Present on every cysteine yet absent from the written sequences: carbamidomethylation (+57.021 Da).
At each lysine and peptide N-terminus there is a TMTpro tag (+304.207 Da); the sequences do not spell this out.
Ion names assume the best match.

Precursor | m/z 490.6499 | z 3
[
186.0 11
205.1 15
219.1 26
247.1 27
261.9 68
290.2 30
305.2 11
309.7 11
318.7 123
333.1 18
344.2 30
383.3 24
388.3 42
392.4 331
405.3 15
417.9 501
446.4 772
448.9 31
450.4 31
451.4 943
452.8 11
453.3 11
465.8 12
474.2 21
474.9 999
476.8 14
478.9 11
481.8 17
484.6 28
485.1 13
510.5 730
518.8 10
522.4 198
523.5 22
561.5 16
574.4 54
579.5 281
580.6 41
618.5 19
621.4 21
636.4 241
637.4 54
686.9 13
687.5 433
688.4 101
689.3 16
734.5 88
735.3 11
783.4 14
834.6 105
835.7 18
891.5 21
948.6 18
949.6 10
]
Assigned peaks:
| m/z | ion |
|---|---|
| 451.4 | y1 |
| 522.4 | y2 |
| 261.9 | y2(2+) |
| 579.5 | y3 |
| 290.2 | y3(2+) |
| 636.4 | y4 |
| 318.7 | y4(2+) |
| 392.4 | y5(2+) |
| 448.9 | y6(2+) |
| 574.4 | b3 |
| 687.5 | b4 |
| 834.6 | b5 |
| 417.9 | b5(2+) |
| 891.5 | b6 |
| 446.4 | b6(2+) |
| 474.9 | b7(2+) |
| 510.5 | b8(2+) |
| 383.3 | y5-H2O(2+) |
| 523.5 | y2 iso1 |
| 580.6 | y3 iso1 |
| 637.4 | y4 iso1 |
| 688.4 | b4 iso1 |
| 835.7 | b5 iso1 |
Candidates, best first:
#1 VGLLFGGAK: confident
PTMs: only the fixed ones
Molecular formula: C57[13C]14H118N12[15N]4O16
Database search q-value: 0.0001
From protein: Hexokinase HKDC1 (Hkdc1, Q91W97)
Species: Mus musculus
Precursor neutral mass: 1468.928 Da
Residues whose order the peaks leave open: V1-L3

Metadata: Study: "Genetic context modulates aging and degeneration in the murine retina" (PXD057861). Organism: Mus musculus. Conditions of this sample: material: retina; mixed conditions: nine mouse strains at 4, 12 and 18 months, both sexes, plus pooled carrier channel. Digested with trypsin. Instrument and fragmentation method: Orbitrap Eclipse, CID. Fragment masses are of low resolution, good to about 0.5 m/z.